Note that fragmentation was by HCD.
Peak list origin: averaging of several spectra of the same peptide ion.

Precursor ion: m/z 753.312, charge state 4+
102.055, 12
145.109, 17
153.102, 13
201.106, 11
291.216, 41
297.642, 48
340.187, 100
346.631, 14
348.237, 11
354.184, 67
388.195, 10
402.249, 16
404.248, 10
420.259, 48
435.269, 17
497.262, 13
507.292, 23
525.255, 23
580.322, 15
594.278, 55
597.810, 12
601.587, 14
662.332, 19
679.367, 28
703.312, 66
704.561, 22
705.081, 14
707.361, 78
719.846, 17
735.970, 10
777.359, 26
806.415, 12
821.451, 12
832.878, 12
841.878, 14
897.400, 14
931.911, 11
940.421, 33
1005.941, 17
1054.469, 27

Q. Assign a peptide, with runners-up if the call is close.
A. [iTRAQ4plex]-EGGHS[Phospho]LPMS[Phospho]QEDDEEEEK[iTRAQ4plex]DEK[iTRAQ4plex]
Probability: 99%

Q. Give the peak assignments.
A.
102.055 → immonium E
145.109 → cleaved tag
291.216 → y1
297.642 → b5-H3PO4++
346.631 → b5++
354.184 → b6-H3PO4++
388.195 → b3
402.249 → y2-H2O
404.248 → y4++
420.259 → y2
497.262 → a4
525.255 → b4
594.278 → b5-H3PO4
597.810 → y7++
662.332 → y8++
707.361 → b6-H3PO4
719.846 → y9++
735.970 → y15+++
777.359 → y10++
832.878 → y11-H2O++
841.878 → y11++
897.400 → y12-NH3++
940.421 → y13-H3PO4++
1005.941 → y14-H3PO4++
1054.469 → y15-H3PO4++

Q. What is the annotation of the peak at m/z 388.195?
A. The identity of the m/z 388.195 peak is b3: the first 3 residues (EGG), charge 1+.